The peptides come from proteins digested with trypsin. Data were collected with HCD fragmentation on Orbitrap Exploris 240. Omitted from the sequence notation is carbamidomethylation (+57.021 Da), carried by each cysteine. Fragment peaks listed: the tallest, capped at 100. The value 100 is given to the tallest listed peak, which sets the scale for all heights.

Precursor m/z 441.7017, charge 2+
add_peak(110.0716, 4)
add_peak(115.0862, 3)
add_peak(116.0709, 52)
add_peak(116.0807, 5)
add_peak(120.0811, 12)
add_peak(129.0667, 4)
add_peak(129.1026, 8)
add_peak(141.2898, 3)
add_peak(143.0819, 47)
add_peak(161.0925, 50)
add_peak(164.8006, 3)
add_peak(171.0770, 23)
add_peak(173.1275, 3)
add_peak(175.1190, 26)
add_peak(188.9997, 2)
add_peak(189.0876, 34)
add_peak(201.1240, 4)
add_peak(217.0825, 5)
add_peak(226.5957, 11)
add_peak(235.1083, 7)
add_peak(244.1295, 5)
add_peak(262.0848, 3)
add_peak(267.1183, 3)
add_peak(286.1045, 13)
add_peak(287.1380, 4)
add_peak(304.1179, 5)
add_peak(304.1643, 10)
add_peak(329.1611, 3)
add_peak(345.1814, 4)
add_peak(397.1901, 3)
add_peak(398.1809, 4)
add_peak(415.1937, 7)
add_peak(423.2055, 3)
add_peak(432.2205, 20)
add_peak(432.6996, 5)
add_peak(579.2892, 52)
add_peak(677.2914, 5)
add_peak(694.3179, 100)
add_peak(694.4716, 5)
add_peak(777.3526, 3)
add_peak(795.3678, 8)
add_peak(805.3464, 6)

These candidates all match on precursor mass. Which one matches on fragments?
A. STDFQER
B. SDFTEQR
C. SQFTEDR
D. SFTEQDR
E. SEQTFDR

A, peptide STDFQER.

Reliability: 99%
Annotated peaks:
y1 175.1190
y2 304.1643
y3 432.2205
y4 579.2892
y5 694.3179
y6 795.3678
y6++ 398.1809
b2 189.0876
b3 304.1179
y2-NH3 287.1380
y3-NH3 415.1937
y5-NH3 677.2914
y6-H2O 777.3526
b2-H2O 171.0770
b3-H2O 286.1045
a2 161.0925
precursor-H2O++ 432.6996
internal TD 217.0825
imm. F 120.0811